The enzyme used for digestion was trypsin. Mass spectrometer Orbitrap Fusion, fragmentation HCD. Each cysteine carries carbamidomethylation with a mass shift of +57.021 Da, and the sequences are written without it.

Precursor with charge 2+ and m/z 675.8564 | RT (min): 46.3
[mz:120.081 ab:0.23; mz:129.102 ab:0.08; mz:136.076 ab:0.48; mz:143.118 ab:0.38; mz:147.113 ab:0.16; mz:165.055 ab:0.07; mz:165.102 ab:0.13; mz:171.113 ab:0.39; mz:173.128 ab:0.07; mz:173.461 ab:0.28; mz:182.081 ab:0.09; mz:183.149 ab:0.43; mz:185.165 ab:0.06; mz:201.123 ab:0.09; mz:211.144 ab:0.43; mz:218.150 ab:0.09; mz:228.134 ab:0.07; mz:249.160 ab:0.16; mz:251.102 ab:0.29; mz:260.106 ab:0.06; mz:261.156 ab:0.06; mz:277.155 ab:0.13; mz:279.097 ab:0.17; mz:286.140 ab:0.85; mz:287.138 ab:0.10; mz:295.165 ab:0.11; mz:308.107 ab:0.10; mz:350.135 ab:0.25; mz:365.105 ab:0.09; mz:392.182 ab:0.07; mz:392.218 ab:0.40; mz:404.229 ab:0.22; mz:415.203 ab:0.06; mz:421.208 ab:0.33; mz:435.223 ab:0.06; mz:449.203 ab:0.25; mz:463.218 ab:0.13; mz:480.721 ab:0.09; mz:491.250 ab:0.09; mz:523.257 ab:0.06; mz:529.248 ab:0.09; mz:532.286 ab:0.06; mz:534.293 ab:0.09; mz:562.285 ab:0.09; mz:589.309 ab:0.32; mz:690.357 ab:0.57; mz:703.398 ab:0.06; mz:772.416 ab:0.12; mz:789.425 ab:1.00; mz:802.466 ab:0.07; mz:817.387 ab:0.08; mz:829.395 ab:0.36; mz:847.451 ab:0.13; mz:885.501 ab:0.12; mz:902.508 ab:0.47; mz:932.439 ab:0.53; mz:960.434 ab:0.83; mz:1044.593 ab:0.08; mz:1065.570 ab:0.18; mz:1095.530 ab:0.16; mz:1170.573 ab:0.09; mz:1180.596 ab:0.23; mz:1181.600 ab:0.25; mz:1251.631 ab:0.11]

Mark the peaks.
147.11 [y(1) +K]; 218.15 [y(2) +A]; 404.23 [y(3) +W]; 532.29 [y(4) +Q]; 589.31 [y(5) +G]; 690.36 [y(6) +T]; 789.43 [y(7) +V]; 902.51 [y(8) +I]; 1065.57 [y(9) +Y]; 1180.60 [y(10) +D]; 1251.63 [y(11) +A]; 171.11 [b(2) +VA]; 286.14 [b(3) +D]; 449.20 [b(4) +Y]; 562.29 [b(5) +I]; 129.10 [y(1)-H2O]; 201.12 [y(2)-NH3]; 143.12 [a(2)]; 421.21 [a(4)]; 534.29 [a(5)]; 249.16 [internal YI-CO]; 251.10 [internal DY-CO]; 277.16 [internal YI]; 279.10 [internal DY]; 350.14 [internal ADY]; 392.18 [internal DYI]; 463.22 [internal ADYI]; 491.25 [internal DYIV]; 136.08 [immonium Y]; 1181.60 [y(10) M+1]

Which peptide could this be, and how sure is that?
{"VADYIVTGQWAK": 0.99}